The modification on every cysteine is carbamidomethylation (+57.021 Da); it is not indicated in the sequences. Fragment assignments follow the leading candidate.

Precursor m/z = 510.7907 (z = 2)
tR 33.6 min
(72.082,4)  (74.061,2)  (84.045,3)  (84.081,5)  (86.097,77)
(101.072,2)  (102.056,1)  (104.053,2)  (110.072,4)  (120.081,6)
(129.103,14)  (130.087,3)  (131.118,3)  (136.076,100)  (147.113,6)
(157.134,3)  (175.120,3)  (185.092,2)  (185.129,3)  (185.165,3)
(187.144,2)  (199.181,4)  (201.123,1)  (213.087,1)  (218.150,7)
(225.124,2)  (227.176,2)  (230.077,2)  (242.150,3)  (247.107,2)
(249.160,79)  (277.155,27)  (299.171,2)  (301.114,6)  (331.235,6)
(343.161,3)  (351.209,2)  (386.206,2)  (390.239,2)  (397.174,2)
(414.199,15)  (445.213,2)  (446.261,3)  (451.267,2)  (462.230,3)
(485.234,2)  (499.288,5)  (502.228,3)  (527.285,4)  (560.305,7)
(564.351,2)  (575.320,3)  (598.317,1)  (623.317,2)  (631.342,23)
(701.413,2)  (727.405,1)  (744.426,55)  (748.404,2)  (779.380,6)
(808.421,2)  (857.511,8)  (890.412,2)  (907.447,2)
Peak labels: y1+ +K = 147.113 | y2+ +A = 218.150 | y3+ +I = 331.235 | y4+ +D = 446.261 | y5+ +N = 560.305 | y6+ +A = 631.342 | y7+ +L = 744.426 | y8+ +L = 857.511 | b2+ +YL = 277.155 | b3+ +L = 390.239 | b5+ +AN = 575.320 | y1-H2O+ = 129.103 | y1-NH3+ = 130.087 | y2-NH3+ = 201.123 | y7-NH3+ = 727.405 | a2+ = 249.160 | int LA-CO = 157.134 | int LA = 185.129 | int LL-CO = 199.181 | int LL = 227.176 | int ND = 230.077 | int LAN = 299.171 | int AND = 301.114 | int NDI = 343.161 | int LAND = 414.199 | imm(K-NH3) = 84.081 | imm(L/I) = 86.097 | imm(Y) = 136.076
Shortlist:
#1 YLLANDIAK | 99%
Chemical formula: C47H77N11O14
Mass error: +1.7 ppm
Explained intensity: 84%
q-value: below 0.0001
Protein match: Aminomethyltransferase (gcvT, Q7N197)
Location: 68-76
Organism: Photorhabdus laumondii
Neutral mass: 1019.567 Da

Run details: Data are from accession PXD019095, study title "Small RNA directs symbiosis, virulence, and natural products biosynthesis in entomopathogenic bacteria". The sample derives from Photorhabdus laumondii. Protein digestion was performed with trypsin. Instrument for these spectra: Q Exactive.